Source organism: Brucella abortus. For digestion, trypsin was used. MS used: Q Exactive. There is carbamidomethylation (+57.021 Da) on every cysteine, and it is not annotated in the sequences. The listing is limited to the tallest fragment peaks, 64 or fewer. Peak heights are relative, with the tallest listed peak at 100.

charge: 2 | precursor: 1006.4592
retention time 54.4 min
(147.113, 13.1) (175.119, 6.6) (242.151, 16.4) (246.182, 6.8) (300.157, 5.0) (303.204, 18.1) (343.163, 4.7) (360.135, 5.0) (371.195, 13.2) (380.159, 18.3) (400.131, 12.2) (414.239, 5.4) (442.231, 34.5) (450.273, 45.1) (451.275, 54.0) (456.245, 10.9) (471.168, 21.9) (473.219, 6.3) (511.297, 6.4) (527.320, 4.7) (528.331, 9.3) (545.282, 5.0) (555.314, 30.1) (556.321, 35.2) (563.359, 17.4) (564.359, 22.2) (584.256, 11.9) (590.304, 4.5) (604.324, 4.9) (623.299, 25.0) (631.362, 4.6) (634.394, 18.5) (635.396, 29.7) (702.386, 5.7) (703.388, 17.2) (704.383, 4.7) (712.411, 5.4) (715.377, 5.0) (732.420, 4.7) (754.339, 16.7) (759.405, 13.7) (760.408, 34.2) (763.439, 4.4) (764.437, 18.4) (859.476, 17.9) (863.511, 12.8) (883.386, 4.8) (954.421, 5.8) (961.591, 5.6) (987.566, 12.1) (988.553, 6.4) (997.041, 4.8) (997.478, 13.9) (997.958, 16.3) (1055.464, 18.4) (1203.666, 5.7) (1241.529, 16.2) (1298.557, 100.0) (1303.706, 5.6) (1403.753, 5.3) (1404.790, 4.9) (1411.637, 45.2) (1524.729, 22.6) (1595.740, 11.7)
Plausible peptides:
1) QAGCALIGGETAEMPGMYR, 99%
Formula: C83H134N24O28S3
Monoisotopic mass: 2010.8962 Da
Error: +3.8 ppm
Taxon: Brucella abortus
Neutral mass: 2010.904 Da
Order not shown by the fragments: Q1-C4, G9-E10, P15-Y18
Fragment assignments:
(147.113, 13.1)(none) (175.119, 6.6)(y1) (242.151, 16.4)(none) (246.182, 6.8)(none) (300.157, 5.0)(none) (303.204, 18.1)(none) (343.163, 4.7)(none) (360.135, 5.0)(int AGCA) (371.195, 13.2)(none) (380.159, 18.3)(none) (400.131, 12.2)(b4-NH3) (414.239, 5.4)(none) (442.231, 34.5)(none) (450.273, 45.1)(none) (451.275, 54.0)(none) (456.245, 10.9)(none) (471.168, 21.9)(b5-NH3) (473.219, 6.3)(none) (511.297, 6.4)(none) (527.320, 4.7)(none) (528.331, 9.3)(none) (545.282, 5.0)(none) (555.314, 30.1)(none) (556.321, 35.2)(none) (563.359, 17.4)(none) (564.359, 22.2)(none) (584.256, 11.9)(b6-NH3) (590.304, 4.5)(none) (604.324, 4.9)(none) (623.299, 25.0)(y5) (631.362, 4.6)(none) (634.394, 18.5)(none) (635.396, 29.7)(none) (702.386, 5.7)(none) (703.388, 17.2)(none) (704.383, 4.7)(none) (712.411, 5.4)(none) (715.377, 5.0)(none) (732.420, 4.7)(none) (754.339, 16.7)(y6) (759.405, 13.7)(none) (760.408, 34.2)(none) (763.439, 4.4)(none) (764.437, 18.4)(none) (859.476, 17.9)(none) (863.511, 12.8)(none) (883.386, 4.8)(y7) (954.421, 5.8)(y8) (961.591, 5.6)(none) (987.566, 12.1)(none) (988.553, 6.4)(none) (997.041, 4.8)(none) (997.478, 13.9)(none) (997.958, 16.3)(p-NH3 2+) (1055.464, 18.4)(y9) (1203.666, 5.7)(none) (1241.529, 16.2)(y11) (1298.557, 100.0)(y12) (1303.706, 5.6)(none) (1403.753, 5.3)(none) (1404.790, 4.9)(none) (1411.637, 45.2)(y13) (1524.729, 22.6)(y14) (1595.740, 11.7)(y15)